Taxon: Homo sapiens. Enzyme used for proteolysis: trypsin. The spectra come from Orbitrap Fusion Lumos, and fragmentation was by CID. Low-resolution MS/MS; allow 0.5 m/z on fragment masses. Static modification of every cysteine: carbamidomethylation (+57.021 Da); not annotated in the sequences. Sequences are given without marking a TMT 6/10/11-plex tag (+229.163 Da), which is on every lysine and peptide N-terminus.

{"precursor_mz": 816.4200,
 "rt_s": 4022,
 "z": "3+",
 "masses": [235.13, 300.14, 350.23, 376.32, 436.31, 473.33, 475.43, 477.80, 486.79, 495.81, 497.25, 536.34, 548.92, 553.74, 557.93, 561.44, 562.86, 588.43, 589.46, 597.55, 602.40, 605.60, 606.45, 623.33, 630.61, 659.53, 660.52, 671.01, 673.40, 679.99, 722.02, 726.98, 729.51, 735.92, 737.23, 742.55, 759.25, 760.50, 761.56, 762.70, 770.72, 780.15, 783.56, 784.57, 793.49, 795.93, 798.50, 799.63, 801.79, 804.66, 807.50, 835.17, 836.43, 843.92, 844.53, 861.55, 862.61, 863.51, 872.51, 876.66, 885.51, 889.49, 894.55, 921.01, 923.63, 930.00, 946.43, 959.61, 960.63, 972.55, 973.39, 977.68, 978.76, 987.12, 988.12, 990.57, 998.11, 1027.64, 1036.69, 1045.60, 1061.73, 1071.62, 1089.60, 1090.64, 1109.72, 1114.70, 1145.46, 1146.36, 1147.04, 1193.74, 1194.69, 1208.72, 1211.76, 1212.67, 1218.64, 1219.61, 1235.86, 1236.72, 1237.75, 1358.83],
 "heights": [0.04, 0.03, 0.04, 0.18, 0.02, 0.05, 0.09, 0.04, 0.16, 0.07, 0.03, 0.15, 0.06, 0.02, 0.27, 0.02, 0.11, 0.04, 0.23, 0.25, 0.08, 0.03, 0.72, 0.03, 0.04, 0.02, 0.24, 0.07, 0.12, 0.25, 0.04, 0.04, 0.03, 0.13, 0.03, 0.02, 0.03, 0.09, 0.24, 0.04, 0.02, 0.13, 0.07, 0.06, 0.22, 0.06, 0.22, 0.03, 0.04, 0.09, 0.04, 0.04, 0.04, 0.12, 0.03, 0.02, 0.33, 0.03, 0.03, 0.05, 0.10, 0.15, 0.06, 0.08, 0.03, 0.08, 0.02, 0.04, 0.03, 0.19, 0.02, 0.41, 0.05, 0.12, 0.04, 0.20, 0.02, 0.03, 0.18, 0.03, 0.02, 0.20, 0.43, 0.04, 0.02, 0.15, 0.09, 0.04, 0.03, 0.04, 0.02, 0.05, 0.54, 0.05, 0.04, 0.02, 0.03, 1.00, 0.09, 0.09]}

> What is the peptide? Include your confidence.
NEEASETVFPHDTTANVK, 99%

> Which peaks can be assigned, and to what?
{"376.32": "y1 +K", "475.43": "y2 +V", "589.46": "y3 +N", "660.52": "y4 +A", "761.56": "y5 +T", "862.61": "y6 +T", "977.68": "y7 +D", "1114.70": "y8 +H", "557.93": "y8++", "1211.76": "y9 +P", "606.45": "y9++", "1358.83": "y10 +F", "679.99": "y10++", "729.51": "y11++ +V", "780.15": "y12++ +T", "923.63": "y15++ +ASE", "473.33": "b2 +NE", "602.40": "b3 +E", "673.40": "b4 +A", "760.50": "b5 +S", "889.49": "b6 +E", "990.57": "b7 +T", "1089.60": "b8 +V", "1236.72": "b9 +F", "735.92": "b11++ +PH", "793.49": "b12++ +D", "843.92": "b13++ +T", "894.55": "b14++ +T", "930.00": "b15++ +A", "987.12": "b16++ +N", "1036.69": "b17++ +V", "959.61": "y7-H2O", "1193.74": "y9-H2O", "597.55": "y9-H2O++", "872.51": "b6-NH3", "972.55": "b7-H2O", "1071.62": "b8-H2O", "1218.64": "b9-H2O", "885.51": "b14-H2O++", "921.01": "b15-H2O++", "861.55": "a6", "762.70": "y5 iso1", "863.51": "y6 iso1", "973.39": "b7-H2O iso1", "978.76": "y7 iso1", "1090.64": "b8 iso1", "1194.69": "y9-H2O iso1", "1212.67": "y9 iso1", "1237.75": "b9 iso1"}

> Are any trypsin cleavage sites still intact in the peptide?
Zero.

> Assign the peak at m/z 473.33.
The peak at m/z 473.33 comes from b2, that is, the first 2 residues (NE), charge 1+.

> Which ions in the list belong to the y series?
y1, y2, y3, y4, y5, y6, y7, y8, y9, y10, y11, y12 and y15.

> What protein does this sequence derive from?
Breast cancer type 2 susceptibility protein (BRCA2, P51587), residues 213 to 230.